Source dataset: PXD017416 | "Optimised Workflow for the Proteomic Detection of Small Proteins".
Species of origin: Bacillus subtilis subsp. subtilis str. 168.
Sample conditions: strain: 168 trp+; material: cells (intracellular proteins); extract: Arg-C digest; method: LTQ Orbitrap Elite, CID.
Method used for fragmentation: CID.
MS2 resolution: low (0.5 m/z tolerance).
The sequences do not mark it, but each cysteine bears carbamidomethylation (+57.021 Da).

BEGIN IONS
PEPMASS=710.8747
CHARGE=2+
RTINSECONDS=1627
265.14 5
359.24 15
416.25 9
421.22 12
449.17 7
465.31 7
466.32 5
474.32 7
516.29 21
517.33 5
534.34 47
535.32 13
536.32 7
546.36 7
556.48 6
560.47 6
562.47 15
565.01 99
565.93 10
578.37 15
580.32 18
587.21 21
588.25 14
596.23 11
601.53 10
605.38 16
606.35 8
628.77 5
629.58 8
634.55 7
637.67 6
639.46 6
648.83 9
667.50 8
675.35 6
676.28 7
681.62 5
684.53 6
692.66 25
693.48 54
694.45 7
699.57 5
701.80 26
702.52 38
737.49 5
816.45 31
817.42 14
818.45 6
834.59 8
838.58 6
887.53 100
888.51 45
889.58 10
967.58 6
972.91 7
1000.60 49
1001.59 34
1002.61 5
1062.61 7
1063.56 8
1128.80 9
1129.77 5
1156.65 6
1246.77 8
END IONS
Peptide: YEKIANDIDAIR 99%
Modifications: none
Precursor mass error: -0.7 ppm
Share of listed intensity explained: 58%
Bonds covered: 8 of 11
Source protein: Protein translocase subunit SecA (secA, P28366)
Protein positions: 19-30
Protein's organism: Bacillus subtilis
Neutral mass: 1419.735 Da
Fragment annotation: 887.53 y8, 565.01 y10(2+), 1000.60 y9, 534.34 b4, 888.51 y8+i, 1001.59 y9+i, 816.45 y7, 701.80 precursor-H2O(2+), 516.29 b4-H2O, 587.21 b5-H2O or y5, 605.38 b5, 359.24 y3, 535.32 b4+i, 421.22 b3, 1128.80 y10, 629.58 y11(2+), 1246.77 b11, 1062.61 b9, 474.32 y4, 684.53 y6-H2O, 1129.77 y10+i, 265.14 a2